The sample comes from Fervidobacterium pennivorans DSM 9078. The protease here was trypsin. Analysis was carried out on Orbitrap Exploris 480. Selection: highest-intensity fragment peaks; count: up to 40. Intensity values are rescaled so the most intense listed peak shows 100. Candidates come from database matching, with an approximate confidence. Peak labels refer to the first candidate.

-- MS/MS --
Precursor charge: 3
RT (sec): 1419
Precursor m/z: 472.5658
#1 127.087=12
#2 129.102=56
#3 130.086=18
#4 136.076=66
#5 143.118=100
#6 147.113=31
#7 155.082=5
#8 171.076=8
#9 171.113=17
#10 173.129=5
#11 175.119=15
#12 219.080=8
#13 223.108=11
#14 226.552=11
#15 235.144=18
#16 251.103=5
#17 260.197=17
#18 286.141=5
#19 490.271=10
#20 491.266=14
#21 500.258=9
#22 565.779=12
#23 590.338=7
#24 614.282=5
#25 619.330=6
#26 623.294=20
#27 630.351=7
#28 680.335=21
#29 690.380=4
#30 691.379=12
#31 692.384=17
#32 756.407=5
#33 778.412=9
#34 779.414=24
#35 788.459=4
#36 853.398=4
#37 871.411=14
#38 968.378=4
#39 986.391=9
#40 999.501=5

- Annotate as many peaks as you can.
  147.113 = y1+, 260.197 = y2+, 619.330 = y5+, 871.411 = y7+, 500.258 = y8++, 565.779 = y9++, 623.294 = y10++, 171.113 = b2+, 286.141 = b3+, 129.102 = y1-H2O+, 130.086 = y1-NH3+, 853.398 = y7-H2O+, 614.282 = y10-H2O++, 143.118 = a2+

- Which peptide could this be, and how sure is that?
  #1 GLDMKDHETEIK [very high, 99%]